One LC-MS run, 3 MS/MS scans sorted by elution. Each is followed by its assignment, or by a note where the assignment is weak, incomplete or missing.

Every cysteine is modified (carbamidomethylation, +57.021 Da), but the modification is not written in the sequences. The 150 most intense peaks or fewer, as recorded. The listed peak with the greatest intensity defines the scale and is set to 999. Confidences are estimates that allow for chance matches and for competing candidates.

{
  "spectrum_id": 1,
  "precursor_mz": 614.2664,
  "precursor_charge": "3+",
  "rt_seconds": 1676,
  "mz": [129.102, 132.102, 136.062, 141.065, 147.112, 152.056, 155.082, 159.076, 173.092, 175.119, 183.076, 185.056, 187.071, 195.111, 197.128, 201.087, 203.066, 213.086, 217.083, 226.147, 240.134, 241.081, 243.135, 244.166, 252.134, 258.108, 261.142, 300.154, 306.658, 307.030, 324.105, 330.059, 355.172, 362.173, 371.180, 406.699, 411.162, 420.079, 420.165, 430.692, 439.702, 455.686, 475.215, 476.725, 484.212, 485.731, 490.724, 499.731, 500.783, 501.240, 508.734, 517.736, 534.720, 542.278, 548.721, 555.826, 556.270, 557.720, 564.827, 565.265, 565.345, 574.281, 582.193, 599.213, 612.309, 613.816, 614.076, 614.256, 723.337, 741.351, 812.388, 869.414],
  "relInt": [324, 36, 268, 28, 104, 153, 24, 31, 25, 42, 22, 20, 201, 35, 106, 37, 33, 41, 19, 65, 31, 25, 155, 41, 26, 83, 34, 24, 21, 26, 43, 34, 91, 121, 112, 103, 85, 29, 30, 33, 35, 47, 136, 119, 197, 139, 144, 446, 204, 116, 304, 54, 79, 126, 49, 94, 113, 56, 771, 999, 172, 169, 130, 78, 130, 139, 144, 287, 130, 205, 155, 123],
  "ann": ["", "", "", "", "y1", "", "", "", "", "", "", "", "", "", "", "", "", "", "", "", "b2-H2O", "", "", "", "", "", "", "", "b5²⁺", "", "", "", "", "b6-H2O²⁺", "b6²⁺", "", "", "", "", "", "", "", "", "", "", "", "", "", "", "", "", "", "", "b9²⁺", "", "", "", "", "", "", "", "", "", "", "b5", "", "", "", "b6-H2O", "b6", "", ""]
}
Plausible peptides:
  KEQEPEKVDT[Phospho]EEDGK (fairly confident)
Theoretical neutral mass: 1839.7775 Da
Error: -0.1 ppm
Protein match: A-kinase anchor protein 12 (AKAP12, Q02952)

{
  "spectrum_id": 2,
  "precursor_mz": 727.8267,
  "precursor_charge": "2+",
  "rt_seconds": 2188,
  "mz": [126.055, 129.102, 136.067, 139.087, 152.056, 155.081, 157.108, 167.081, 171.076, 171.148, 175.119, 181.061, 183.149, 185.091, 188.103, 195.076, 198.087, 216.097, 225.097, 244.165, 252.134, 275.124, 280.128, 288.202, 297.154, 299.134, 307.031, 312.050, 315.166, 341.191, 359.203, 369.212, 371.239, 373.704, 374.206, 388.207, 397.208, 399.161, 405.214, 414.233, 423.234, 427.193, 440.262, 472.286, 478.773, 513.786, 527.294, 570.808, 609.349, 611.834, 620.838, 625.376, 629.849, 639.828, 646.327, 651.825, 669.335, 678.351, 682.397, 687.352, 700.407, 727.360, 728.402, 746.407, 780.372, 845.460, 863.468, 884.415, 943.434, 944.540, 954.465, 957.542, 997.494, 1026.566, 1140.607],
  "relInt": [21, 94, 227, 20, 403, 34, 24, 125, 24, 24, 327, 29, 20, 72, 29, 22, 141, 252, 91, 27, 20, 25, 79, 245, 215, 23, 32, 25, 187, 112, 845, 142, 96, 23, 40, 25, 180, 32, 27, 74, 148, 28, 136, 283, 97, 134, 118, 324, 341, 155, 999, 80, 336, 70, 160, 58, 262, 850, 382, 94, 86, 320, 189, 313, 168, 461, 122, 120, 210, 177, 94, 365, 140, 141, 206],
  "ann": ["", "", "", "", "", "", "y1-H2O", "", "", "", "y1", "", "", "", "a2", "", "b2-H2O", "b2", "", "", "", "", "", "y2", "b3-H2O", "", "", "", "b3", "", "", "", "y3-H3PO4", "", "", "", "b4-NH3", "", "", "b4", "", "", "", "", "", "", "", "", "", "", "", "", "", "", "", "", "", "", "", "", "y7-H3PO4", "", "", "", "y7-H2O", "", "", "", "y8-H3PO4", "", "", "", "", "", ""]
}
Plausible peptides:
  QSVVY[Phospho]GGKST[Phospho]IR (leaning)
  QSVVY[Phospho]GGKS[Phospho]TIR (doubtful)
  QSVVYGGKS[Phospho]T[Phospho]IR (doubtful)
Protein match: U4/U6 small nuclear ribonucleoprotein Prp31 (PRPF31, Q8WWY3)

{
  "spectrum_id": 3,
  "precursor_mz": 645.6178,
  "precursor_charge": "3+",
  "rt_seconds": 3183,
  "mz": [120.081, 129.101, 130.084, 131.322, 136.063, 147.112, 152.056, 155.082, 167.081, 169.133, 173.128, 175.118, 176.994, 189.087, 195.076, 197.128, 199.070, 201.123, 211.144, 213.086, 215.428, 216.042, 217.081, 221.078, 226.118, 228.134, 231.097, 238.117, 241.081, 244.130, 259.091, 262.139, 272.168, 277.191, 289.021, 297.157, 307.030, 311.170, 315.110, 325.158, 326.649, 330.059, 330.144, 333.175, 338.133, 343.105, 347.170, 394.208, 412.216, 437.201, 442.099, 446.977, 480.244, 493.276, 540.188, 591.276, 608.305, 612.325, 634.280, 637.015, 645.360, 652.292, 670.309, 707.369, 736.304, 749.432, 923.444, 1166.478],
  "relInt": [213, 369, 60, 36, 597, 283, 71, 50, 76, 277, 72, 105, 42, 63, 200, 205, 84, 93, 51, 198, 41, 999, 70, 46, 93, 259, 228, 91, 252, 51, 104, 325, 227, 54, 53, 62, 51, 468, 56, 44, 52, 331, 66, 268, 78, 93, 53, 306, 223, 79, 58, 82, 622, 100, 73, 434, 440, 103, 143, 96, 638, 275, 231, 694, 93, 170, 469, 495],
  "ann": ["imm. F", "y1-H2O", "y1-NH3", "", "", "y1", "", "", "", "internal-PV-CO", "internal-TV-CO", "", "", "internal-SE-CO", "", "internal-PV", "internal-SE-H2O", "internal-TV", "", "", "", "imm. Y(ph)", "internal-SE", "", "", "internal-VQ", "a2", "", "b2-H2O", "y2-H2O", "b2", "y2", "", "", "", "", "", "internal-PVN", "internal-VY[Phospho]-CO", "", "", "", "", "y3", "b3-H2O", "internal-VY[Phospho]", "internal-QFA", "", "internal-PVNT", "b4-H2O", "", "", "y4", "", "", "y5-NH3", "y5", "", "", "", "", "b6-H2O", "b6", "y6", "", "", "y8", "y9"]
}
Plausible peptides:
  EEPVNTVY[Phospho]SEVQFADK (confident)
Theoretical neutral mass: 1933.8347 Da
Error: -1.6 ppm
Protein match: SLAM family member 5 (CD84, Q9UIB8)

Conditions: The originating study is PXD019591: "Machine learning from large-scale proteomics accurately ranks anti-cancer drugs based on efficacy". Sample origin: Homo sapiens. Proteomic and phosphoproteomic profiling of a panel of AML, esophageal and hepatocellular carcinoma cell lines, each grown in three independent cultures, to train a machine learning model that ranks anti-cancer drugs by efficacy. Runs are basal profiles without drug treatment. Conditions of this sample: material: cancer cell line. Proteins were proteolysed with trypsin. Acquisition instrument: Q Exactive Plus.